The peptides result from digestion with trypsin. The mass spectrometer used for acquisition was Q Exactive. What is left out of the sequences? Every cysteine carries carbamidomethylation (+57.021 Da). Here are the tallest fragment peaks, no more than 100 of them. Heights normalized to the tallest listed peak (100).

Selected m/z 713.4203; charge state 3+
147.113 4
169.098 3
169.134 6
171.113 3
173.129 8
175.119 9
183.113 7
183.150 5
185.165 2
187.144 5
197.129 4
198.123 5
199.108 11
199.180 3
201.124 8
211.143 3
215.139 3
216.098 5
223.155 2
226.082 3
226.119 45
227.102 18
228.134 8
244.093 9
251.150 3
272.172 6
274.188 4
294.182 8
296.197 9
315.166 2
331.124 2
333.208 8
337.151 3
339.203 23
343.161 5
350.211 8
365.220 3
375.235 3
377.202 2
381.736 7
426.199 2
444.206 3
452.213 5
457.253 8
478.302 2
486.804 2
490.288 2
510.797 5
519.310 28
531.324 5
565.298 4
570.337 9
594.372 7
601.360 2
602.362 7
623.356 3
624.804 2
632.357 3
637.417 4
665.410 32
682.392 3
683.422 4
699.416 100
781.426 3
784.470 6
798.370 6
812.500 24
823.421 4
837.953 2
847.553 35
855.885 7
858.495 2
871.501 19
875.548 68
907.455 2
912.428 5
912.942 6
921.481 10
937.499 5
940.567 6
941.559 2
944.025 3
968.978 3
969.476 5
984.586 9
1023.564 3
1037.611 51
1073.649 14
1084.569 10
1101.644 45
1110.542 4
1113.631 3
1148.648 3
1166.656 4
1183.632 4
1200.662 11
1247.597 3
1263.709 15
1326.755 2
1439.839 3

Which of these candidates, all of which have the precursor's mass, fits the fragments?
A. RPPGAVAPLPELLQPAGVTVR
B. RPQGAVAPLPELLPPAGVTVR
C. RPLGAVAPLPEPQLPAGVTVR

Candidate C: RPLGAVAPLPEPQLPAGVTVR. The b and y ions that match come to 9 for A, 8 for B and 23 for C.

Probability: 0.99
Identified fragments:
169.098 internal-AP
171.113 internal-LG
173.129 internal-VT-CO
175.119 y1
183.113 internal-VT-H2O
183.150 internal-PL-CO
198.123 internal-PQ-CO
199.108 internal-PE-CO
201.124 internal-VT
211.143 internal-PL
226.119 internal-PQ
227.102 internal-PE
228.134 internal-GAV
274.188 y2
333.208 b7²⁺
339.203 internal-PQL
350.211 y7²⁺
375.235 y3
381.736 b8²⁺
452.213 internal-PEPQ
486.804 b10²⁺
510.797 y10-NH3²⁺
519.310 y10²⁺
531.324 y5
565.298 internal-PEPQL
594.372 b6
602.362 y6
623.356 y12-H2O²⁺
632.357 y12²⁺
637.417 a7
665.410 b7
682.392 y7-NH3
699.416 y7
812.500 y8
847.553 a9
875.548 b9
940.567 y9
1037.611 y10
1073.649 a11
1101.644 b11
1148.648 y11-H2O
1166.656 y11
1263.709 y12
1326.755 b13
1439.839 b14